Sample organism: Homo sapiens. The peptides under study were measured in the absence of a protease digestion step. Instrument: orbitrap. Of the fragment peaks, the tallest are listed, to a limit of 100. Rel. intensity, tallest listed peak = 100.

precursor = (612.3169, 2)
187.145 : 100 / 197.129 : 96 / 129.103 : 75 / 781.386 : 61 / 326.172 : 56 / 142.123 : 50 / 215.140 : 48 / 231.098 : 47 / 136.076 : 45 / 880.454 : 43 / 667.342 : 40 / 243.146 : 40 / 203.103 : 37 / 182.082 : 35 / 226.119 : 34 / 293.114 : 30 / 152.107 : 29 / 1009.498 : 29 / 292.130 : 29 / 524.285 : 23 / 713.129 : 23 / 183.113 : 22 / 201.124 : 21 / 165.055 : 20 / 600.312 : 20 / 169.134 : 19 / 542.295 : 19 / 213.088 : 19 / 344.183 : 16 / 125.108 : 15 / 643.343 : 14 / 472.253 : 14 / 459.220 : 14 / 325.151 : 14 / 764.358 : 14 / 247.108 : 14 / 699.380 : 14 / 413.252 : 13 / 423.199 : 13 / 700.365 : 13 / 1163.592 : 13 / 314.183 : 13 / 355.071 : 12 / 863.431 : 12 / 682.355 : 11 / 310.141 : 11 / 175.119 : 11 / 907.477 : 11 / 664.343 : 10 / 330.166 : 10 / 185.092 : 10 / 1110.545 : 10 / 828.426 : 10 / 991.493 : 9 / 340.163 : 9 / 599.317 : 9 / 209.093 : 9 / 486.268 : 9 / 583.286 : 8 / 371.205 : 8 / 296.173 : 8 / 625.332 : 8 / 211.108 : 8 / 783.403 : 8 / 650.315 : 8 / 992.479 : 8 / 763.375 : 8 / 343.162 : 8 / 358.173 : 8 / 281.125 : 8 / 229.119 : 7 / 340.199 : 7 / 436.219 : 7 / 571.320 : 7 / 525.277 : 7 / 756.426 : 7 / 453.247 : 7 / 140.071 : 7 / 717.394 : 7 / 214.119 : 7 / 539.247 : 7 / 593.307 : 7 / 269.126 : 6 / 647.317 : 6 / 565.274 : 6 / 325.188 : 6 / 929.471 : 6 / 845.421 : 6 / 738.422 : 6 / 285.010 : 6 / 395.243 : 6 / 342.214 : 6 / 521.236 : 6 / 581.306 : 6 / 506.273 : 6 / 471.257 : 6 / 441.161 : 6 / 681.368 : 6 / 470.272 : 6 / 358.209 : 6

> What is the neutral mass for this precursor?
Neutral mass = 2 × (m/z − 1.00728) = 1222.619 Da.

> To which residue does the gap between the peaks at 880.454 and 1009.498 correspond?
A residue mass of 129.043, that of glutamate (E), matches the observed gap of 129.044.

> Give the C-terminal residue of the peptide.
Tyrosine, written Y.

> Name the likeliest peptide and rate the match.
LTEVNKAGTQY (confident)

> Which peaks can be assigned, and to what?
imm Y at 136.076; y1 at 182.082; a2 at 187.145; b2-H2O at 197.129; int. EV-CO at 201.124; int. TE-CO at 203.103; int. EV-H2O at 211.108; int. TE-H2O at 213.088; int. VN at 214.119; b2 at 215.140; int. EV at 229.119; int. TE at 231.098; int. NK at 243.146; y2-H2O at 292.130; y2-NH3 at 293.114; y2 at 310.141; int. NKA at 314.183; int. EVN-H2O at 325.151; b3-H2O at 326.172; int. TEV at 330.166; int. VNK at 342.214; int. EVN at 343.162; b3 at 344.183; int. AGTQ at 358.173; int. KAGT at 358.209; int. NKAG at 371.205; int. VNKA at 413.252; int. EVNK at 471.257; y5-H2O at 521.236; y5 at 539.247; y6-NH3 at 650.315; y6 at 667.342; b7-H2O at 738.422; b7 at 756.426; y7-H2O at 763.375; y7-NH3 at 764.358; y7 at 781.386; y8-NH3 at 863.431; y8 at 880.454; y9-H2O at 991.493; y9-NH3 at 992.479; y9 at 1009.498; y10 at 1110.545